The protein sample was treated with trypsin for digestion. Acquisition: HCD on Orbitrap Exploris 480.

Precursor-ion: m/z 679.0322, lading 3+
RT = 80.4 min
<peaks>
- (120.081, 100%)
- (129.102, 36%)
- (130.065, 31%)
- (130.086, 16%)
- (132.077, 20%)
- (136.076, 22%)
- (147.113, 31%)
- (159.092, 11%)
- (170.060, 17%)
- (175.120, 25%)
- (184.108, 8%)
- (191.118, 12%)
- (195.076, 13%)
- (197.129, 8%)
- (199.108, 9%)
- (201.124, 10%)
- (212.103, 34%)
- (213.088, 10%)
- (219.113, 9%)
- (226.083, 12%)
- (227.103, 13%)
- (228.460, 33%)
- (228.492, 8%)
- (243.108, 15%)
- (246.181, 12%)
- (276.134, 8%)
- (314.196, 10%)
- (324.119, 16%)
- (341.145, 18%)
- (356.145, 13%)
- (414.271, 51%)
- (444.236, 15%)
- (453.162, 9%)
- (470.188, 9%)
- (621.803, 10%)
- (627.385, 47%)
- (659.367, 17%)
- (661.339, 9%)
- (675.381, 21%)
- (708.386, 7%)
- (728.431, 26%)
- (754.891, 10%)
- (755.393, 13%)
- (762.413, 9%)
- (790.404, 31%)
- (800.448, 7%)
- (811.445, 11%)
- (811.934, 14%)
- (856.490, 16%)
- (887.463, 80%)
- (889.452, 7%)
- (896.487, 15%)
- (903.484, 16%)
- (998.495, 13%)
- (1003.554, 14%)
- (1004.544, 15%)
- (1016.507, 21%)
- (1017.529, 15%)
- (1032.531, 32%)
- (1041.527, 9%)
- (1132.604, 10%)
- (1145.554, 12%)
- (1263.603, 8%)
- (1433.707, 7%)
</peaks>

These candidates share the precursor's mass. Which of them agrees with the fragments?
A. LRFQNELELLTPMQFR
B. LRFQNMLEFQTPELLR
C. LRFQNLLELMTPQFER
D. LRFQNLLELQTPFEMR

Final answer: B, LRFQNMLEFQTPELLR. Matched b and y ions per candidate: 2 for A, 11 for B, 2 for C and 2 for D.

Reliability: 99%
Fragment ions: 120.081 immonium F | 175.120 y1+ | 314.196 y5++ | 627.385 y5+ | 659.367 b5+ | 728.431 y6+ | 762.413 a6+ | 790.404 b6+ | 856.490 y7+ | 903.484 b7+ | 1003.554 y8+ | 1032.531 b8+ | 1132.604 y9+